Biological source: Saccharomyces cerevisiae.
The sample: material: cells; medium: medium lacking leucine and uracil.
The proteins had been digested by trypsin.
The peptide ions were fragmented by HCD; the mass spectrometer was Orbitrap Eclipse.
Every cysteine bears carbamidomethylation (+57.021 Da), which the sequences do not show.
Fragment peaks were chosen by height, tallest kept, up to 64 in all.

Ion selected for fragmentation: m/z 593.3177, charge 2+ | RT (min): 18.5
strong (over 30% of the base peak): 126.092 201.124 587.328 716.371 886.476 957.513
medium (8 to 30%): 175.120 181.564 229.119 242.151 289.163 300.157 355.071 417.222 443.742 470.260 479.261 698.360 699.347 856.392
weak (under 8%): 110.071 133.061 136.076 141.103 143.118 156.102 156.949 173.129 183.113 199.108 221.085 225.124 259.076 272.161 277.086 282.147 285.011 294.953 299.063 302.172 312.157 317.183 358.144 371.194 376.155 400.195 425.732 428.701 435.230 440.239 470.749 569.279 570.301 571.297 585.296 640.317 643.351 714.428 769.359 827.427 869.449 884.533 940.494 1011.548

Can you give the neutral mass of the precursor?
From (m/z − 1.00728) × 2 we get 1184.621 Da.

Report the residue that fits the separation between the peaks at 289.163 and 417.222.
Gap of 128.059 observed, consistent with residue mass 128.059 for glutamine (Q).

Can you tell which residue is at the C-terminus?
The residue is arginine (R).

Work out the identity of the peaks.
175.120	y1 +R
289.163	y2 +N
417.222	y3 +Q
587.328	y4 +K(+42.01)
716.371	y5 +E
886.476	y6 +K(+42.01)
443.742	y6++
957.513	y7 +A
479.261	y7++
229.119	b2 +DI
300.157	b3 +A
470.260	b4 +K(+42.01)
400.195	y3-NH3
570.301	y4-NH3
698.360	y5-H2O
699.347	y5-NH3
869.449	y6-NH3
435.230	y6-NH3++
940.494	y7-NH3
470.749	y7-NH3++
282.147	b3-H2O
201.124	a2
272.161	a3
242.151	int(AK(+42.01))
371.194	int(AK(+42.01)E)
126.092	immonium K(ac)-NH3
143.118	immonium K(ac)

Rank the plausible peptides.
DIAK(+42.01)EK(+42.01)QNR
Certainty: fairly confident, 90%

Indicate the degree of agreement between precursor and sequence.
By calculation the m/z is 593.3148, which means an error of +5.0 ppm.

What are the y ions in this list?
y1, y2, y3, y4, y5, y6 and y7.

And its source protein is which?
Cytoplasmic 60S subunit biogenesis factor REH1 (REH1, Q06709), residues 110 to 118.

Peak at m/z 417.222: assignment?
The ion at m/z 417.222 is y3, corresponding to the last 3 residues (QNR), charge 1+.